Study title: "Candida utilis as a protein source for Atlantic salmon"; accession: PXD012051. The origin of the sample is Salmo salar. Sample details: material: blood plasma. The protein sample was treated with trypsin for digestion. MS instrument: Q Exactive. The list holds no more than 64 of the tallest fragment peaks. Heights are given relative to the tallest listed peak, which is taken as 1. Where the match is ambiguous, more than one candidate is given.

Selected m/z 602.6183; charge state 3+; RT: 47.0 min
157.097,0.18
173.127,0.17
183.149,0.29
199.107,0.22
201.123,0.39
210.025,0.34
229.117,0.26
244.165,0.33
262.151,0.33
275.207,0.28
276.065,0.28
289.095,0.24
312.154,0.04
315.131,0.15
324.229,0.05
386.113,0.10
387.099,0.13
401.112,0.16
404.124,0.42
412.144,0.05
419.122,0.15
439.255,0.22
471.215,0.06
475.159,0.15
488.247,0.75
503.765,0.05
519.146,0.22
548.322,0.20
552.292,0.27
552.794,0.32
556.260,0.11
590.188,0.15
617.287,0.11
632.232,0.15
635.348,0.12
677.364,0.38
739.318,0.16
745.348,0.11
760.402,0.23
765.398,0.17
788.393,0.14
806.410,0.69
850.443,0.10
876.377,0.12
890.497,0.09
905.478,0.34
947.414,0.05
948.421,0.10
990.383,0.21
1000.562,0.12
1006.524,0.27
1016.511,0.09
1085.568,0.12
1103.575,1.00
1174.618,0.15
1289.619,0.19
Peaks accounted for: a2 (201.12), b2 (229.12), y2 (275.21), internal QDA (315.13), internal EEC[+57.0215]-H2O (401.11), internal DC[+57.0215]Q (404.12), internal EEC[+57.0215] (419.12), internal C[+57.0215]QDA (475.16), y8 2+ (503.77), y4 (548.32), y9 2+ (552.29), y9 2+ iso1 (552.79), internal PTVEE (556.26), b5 (632.23), y5 (677.36), y6-H2O (788.39), y6 (806.41), y7 (905.48), y8 (1006.52), y9-H2O (1085.57), y9 (1103.58), y10 (1174.62)
Sequences that fit:
  IDC[+57.0215]QDAPTVEEC[+57.0215]IKK (confidence 0.99)
Modified residues: carbamidomethylation on C3 and carbamidomethylation on C12
Theoretical neutral mass: 1804.8335 Da
Share of listed intensity explained: 50%
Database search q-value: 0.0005
Residues the ladder does not order: I1-D2, C3-D5, C12-I13